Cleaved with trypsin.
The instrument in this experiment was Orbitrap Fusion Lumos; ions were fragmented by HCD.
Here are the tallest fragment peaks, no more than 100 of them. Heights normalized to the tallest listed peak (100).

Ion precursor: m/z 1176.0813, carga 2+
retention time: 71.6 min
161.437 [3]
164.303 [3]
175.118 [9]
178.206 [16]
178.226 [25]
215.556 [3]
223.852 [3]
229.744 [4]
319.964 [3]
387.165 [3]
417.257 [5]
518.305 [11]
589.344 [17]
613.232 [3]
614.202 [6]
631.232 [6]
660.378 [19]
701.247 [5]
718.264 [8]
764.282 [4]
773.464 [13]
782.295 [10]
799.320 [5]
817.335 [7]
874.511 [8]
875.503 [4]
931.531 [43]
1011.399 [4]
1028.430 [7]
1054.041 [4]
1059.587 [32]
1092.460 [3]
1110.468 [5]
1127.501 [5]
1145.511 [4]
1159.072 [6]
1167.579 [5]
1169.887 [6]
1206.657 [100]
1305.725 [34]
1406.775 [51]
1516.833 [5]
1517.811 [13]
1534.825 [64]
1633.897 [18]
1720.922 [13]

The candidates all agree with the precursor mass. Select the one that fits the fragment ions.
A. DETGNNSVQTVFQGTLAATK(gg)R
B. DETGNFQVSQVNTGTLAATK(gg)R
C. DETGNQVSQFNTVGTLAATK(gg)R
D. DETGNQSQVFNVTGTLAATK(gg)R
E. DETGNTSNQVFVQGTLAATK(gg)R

A, i.e. DETGNNSVQTVFQGTLAATK(gg)R. Totals of matched b and y ions: 20 for A, 9 for B, 9 for C, 9 for D and 11 for E.

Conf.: 99%
Peak identities:
175.118	y1
417.257	y2
518.305	y3
589.344	y4
660.378	y5
773.464	y6
874.511	y7
931.531	y8
1059.587	y9
1206.657	y10
1305.725	y11
1406.775	y12
1534.825	y13
1633.897	y14
1720.922	y15
1054.041	y19++
631.232	b6
718.264	b7
817.335	b8
1145.511	b11
1516.833	y13-H2O
1517.811	y13-NH3
614.202	b6-NH3
799.320	b8-H2O
1028.430	b10-H2O
1127.501	b11-H2O
1167.579	precursor-NH3++
387.165	int. TGNN